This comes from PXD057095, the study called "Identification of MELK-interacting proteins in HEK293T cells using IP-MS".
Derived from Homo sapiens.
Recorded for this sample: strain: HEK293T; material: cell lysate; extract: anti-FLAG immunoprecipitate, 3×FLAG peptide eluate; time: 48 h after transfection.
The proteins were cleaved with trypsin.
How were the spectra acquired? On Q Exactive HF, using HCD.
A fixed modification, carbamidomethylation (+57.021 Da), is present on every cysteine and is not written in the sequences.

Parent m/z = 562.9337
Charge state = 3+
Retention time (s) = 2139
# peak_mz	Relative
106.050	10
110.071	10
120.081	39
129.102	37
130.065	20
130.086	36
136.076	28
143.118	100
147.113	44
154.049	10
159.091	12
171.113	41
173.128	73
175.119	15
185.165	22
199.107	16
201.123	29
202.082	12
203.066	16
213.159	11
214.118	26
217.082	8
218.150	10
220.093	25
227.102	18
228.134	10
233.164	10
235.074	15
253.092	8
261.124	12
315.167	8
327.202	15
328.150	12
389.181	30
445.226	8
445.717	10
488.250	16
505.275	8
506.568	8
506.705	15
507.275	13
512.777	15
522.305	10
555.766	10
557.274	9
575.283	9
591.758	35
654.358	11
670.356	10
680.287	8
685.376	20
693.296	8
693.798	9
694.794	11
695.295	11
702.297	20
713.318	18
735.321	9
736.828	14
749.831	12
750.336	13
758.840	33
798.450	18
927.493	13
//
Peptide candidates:
- AVIYNPATQADWTAK + a potassium ion in place of a proton (+37.956 Da) (site open), probability 0.40
- other, probability 0.60
Interpreted peaks: 143.12 = a2 | 147.11 = y1 | 171.11 = b2 | 129.10 = y1-H2O | 130.09 = y1-NH3 | 758.84 = y13²⁺ | 201.12 = y2-NH3 | 136.08 = Y immonium | 702.30 = y12²⁺ | 488.25 = y4-NH3 | 506.71 = y9-NH3²⁺ | 750.34 = y13-NH3²⁺ | 749.83 = y13-H2O²⁺ | 159.09 = W immonium | 218.15 = y2 | 693.80 = y12-NH3²⁺ | 693.30 = y12-H2O²⁺ | 505.28 = y4